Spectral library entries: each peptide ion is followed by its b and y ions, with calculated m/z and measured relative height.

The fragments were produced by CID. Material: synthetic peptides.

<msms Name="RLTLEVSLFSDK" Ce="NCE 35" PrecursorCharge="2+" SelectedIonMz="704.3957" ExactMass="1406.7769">
<mzs>696.356 1261.679 1059.620 912.551 613.367 496.240 1146.652 349.172 799.467 795.425 712.435 609.324 262.140 1251.683 924.467 484.324 573.830 631.343 530.313 1138.599 400.237 1037.551 626.345 519.279 371.240 270.192 569.803 356.721 398.216</mzs>
<intensities>100 70 65 63 43 32 27 27 26 21 19 15 10 8 6 6 6 5 5 4 4 4 2 2 2 2 2 1 1</intensities>
<ion>"y6" "b11" "b9" "b8" "b5" "y4" "b10" "y3" "b7" "y7" "b6" "y5" "y2" "y11" "y8" "b4" "b10^2" "b11^2" "b9^2" "y10" "b7^2" "y9" "y11^2" "y9^2" "b3" "b2" "y10^2" "b6^2" "y7^2"</ion>
</msms>

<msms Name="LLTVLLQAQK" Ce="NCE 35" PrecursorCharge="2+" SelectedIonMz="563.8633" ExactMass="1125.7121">
<mzs>900.551 474.267 700.435 587.351 540.376 653.460 346.208 450.779 980.614 799.504 781.518 227.175 328.223 427.292 852.555 507.321 275.171 400.255 1013.635 350.721 294.179</mzs>
<intensities>100 73 69 69 49 46 39 38 30 28 26 24 19 18 14 11 7 2 2 1 1</intensities>
<ion>"y8" "y4" "y6" "y5" "b5" "b6" "y3" "y8^2" "b9" "y7" "b7" "b2" "b3" "b4" "b8" "y9^2" "y2" "y7^2" "y9" "y6^2" "y5^2"</ion>
</msms>

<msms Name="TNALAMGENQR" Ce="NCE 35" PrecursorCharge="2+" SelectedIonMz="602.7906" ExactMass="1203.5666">
<mzs>734.325 805.362 287.135 417.220 471.256 400.219 918.446 989.483 546.263 216.098 788.361 495.245 659.318 1030.462 303.178 175.119 902.404 552.267 403.185 1103.526 302.146</mzs>
<intensities>100 92 39 39 37 29 28 24 23 17 16 8 7 6 5 5 3 2 1 1 1</intensities>
<ion>"y6" "y7" "b3" "y3" "b5" "b4" "y8" "y9" "y4" "b2" "b8" "y9^2" "b7" "b10" "y2" "y1" "b9" "y10^2" "y7^2" "y10" "y5^2"</ion>
</msms>

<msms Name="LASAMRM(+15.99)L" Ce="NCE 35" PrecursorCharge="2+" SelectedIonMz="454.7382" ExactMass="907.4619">
<mzs>724.348 185.128 566.279 362.678 637.316 435.238 389.191 795.385 272.160 398.196 343.198 630.339 279.137 474.238 777.375 283.643 319.162 132.102</mzs>
<intensities>100 28 28 23 15 13 13 7 7 5 4 4 3 3 2 1 1 1</intensities>
<ion>"y6" "b2" "y4" "y6^2" "y5" "y3" "b7^2" "y7" "b3" "y7^2" "b4" "b6" "y2" "b5" "b7" "y4^2" "y5^2" "y1"</ion>
</msms>

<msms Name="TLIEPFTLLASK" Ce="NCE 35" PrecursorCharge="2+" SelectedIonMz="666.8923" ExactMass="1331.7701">
<mzs>876.519 1118.646 1005.562 559.826 457.266 215.139 438.763 328.223 418.266 305.182 1028.603 616.368 1099.640 915.519 531.350 503.284 779.466 234.145 632.398 802.435 701.387 1186.672 554.318 390.237 316.703</mzs>
<intensities>100 66 54 29 26 18 17 13 4 3 3 3 2 2 2 2 2 2 2 1 1 1 1 1 1</intensities>
<ion>"y8" "y10" "y9" "y10^2" "b4" "b2" "y8^2" "b3" "y4" "y3" "b9" "y11^2" "b10" "b8" "y5" "y9^2" "y7" "y2" "y6" "b7" "b6" "b11" "b5" "y7^2" "y6^2"</ion>
</msms>